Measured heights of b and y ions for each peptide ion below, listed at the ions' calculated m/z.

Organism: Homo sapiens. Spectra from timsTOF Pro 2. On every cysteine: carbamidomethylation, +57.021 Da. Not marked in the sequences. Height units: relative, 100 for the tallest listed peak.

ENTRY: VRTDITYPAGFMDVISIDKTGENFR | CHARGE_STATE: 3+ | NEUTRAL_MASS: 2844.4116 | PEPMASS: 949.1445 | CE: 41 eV
1467.694 / 100 b13
585.336 / 98 b5
734.350 / 89 b13++
950.467 / 83 y17++
583.794 / 81 y10++
849.446 / 78 b7
426.222 / 71 y7++
997.998 / 68 b18++
472.251 / 66 b4
966.464 / 63 y8
689.870 / 62 y12++
622.294 / 61 y5
998.993 / 56 y18++
483.736 / 52 y8++
851.437 / 50 y7
1166.580 / 50 y10
686.383 / 44 b6
1062.046 / 42 b19++
473.753 / 40 b8++
611.317 / 36 b11++
1017.536 / 36 b9
540.278 / 31 y9++
1352.667 / 30 b12
1080.525 / 28 y19++
747.383 / 27 y13++
1279.664 / 26 y11
723.342 / 23 y6
1187.591 / 16 y21++
1079.548 / 13 y9
1112.570 / 11 b20++
1205.602 / 11 b22++
1221.626 / 11 b11
1378.733 / 11 y12
1566.762 / 11 b14
$$$$

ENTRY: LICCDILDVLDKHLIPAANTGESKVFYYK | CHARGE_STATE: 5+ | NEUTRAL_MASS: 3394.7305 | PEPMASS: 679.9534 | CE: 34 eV
662.264 / 100 b5
611.311 / 87 y10++
844.438 / 75 y15++
1458.733 / 72 b12
668.333 / 64 y11++
620.308 / 63 y4
560.787 / 60 y9++
387.206 / 59 b3
547.237 / 59 b4
798.400 / 59 b13++
467.755 / 58 y7++
787.896 / 57 y14++
310.176 / 43 y2
934.503 / 43 y7
775.348 / 39 b6
1477.732 / 37 y13
1221.615 / 36 y10
1595.792 / 36 b13
1574.785 / 34 y14
1102.527 / 33 b9
703.851 / 30 y12++
1063.546 / 29 y8
473.239 / 16 y3
719.376 / 14 y5
1120.567 / 14 y9
739.370 / 13 y13++
969.510 / 12 y17++
1330.638 / 12 b11
$$$$

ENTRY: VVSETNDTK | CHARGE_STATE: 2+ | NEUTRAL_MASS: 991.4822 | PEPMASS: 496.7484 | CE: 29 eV
794.353 / 100 y7
578.278 / 88 y5
363.187 / 78 y3
893.421 / 35 y8
477.230 / 25 y4
$$$$

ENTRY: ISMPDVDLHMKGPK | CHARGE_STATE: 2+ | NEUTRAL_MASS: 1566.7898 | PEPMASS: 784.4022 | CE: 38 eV
1236.641 / 100 y11
810.465 / 87 y7
560.323 / 68 y5
697.381 / 61 y6
1139.588 / 59 y10
429.282 / 47 y4
758.339 / 47 b7
925.492 / 37 y8
1367.681 / 34 y12
1139.522 / 33 b10
544.244 / 32 b5
1024.561 / 32 y9
301.187 / 29 y3
1454.713 / 17 y13
244.166 / 14 y2
$$$$

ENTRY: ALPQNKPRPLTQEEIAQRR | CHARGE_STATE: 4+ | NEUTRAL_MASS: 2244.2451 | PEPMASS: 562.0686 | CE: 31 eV
451.246 / 100 y7++
918.514 / 81 y15++
901.485 / 68 y7
459.279 / 58 y3
622.341 / 58 y10++
670.868 / 55 y11++
772.442 / 44 y6
386.725 / 43 y6++
322.204 / 42 y5++
861.492 / 38 y14++
530.316 / 28 y4
672.891 / 19 b12++
$$$$

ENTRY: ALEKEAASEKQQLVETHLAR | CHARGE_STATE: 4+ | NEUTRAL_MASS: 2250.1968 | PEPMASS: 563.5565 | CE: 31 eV
597.347 / 100 y5
642.346 / 49 b6
529.280 / 45 b10++
726.402 / 42 y12++
713.383 / 30 b7
938.542 / 30 y8
825.458 / 29 y7
496.299 / 24 y4
800.415 / 24 b8
571.309 / 23 b5
726.389 / 21 y6
533.804 / 20 y9++
929.457 / 20 b9
1322.754 / 19 y11
359.240 / 18 y3
713.880 / 18 b13++
299.177 / 16 y5++
905.476 / 12 y16++
661.881 / 11 y11++
593.309 / 6 b11++
1185.611 / 6 b11
$$$$

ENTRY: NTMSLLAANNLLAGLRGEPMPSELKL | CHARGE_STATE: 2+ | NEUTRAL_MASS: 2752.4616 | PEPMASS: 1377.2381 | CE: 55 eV
914.502 / 100 y8
686.408 / 88 y6
1369.751 / 85 y12
1143.583 / 64 b11
1100.566 / 36 y10
$$$$

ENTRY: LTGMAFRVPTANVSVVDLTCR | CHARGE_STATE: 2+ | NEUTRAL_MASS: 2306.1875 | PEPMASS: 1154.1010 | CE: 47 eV
549.281 / 100 y4
1431.726 / 37 y13
1145.614 / 35 b11
436.197 / 23 y3
777.408 / 22 b7
876.476 / 13 b8
1358.725 / 13 b13
862.445 / 11 y7
$$$$

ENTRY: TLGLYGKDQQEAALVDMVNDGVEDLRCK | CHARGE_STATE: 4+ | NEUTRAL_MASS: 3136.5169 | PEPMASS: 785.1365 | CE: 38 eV
1295.615 / 100 y23++
272.160 / 94 b3
576.329 / 75 y4
794.422 / 75 b15++
232.126 / 70 y3++
603.283 / 67 y10++
652.817 / 67 y11++
825.385 / 67 y14++
552.788 / 65 b10++
617.309 / 65 b11++
1375.685 / 65 b13
488.748 / 64 y8++
952.964 / 63 y17++
1435.667 / 59 y12
775.851 / 57 y13++
718.337 / 56 y12++
652.828 / 54 b12++
919.467 / 52 y7
820.398 / 49 y6
976.510 / 48 b9
1304.648 / 48 b12
1205.558 / 44 y10
488.759 / 37 b9++
691.356 / 35 y5
1550.694 / 33 y13
688.346 / 32 b13++
385.245 / 30 b4
463.245 / 27 y3
546.261 / 27 y9++
1145.544 / 14 y20++
1304.626 / 14 y11
548.308 / 12 b5
917.445 / 12 y16++
976.488 / 12 y8
$$$$

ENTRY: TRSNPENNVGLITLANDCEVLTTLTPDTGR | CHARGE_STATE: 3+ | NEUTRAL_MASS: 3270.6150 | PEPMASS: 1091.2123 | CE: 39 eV
1364.185 / 100 b25++
545.268 / 76 y5
648.339 / 73 b12++
1049.995 / 58 b19++
1313.661 / 52 b24++
646.315 / 48 y6
961.495 / 48 y9
860.447 / 32 y8
759.400 / 26 y7
1237.134 / 15 y23++
1206.595 / 12 b22++
$$$$

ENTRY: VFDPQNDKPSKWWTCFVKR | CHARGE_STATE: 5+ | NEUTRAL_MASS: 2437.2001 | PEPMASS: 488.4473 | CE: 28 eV
303.214 / 100 y2
405.718 / 58 y6++
1182.588 / 58 y8
709.381 / 56 y5
996.508 / 53 y7
591.797 / 50 y8++
362.171 / 40 b3
549.351 / 39 y4
655.845 / 38 y9++
1397.715 / 35 y10
810.429 / 27 y6
402.282 / 10 y3
$$$$

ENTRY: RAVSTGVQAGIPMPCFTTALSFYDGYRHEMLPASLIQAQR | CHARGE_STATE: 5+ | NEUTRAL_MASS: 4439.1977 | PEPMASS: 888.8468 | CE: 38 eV
927.501 / 100 b10
993.005 / 91 y17++
336.195 / 81 b7++
492.285 / 81 y9++
400.225 / 64 b8++
1248.129 / 64 y21++
572.315 / 63 b6
327.214 / 62 b3
1148.071 / 60 y19++
671.383 / 56 b7
935.491 / 53 y16++
464.254 / 52 b10++
1334.171 / 51 y23++
1384.695 / 50 y24++
983.563 / 43 y9
374.215 / 42 y3
435.743 / 41 b9++
615.357 / 39 y5
1458.229 / 36 y25++
815.473 / 36 y7
569.322 / 30 b12++
870.479 / 28 b9
799.442 / 21 b8
1191.587 / 21 y20++
1040.585 / 19 b11
520.796 / 13 b11++
1096.647 / 10 y10
502.273 / 9 y4
886.510 / 9 y8
1586.771 / 9 y27++
$$$$

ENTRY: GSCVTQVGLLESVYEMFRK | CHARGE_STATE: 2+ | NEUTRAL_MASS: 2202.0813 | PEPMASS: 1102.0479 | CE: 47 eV
305.091 / 100 b3
450.282 / 51 y3
732.334 / 46 b7
1471.761 / 38 y12
1698.888 / 36 y14
710.365 / 34 y5
$$$$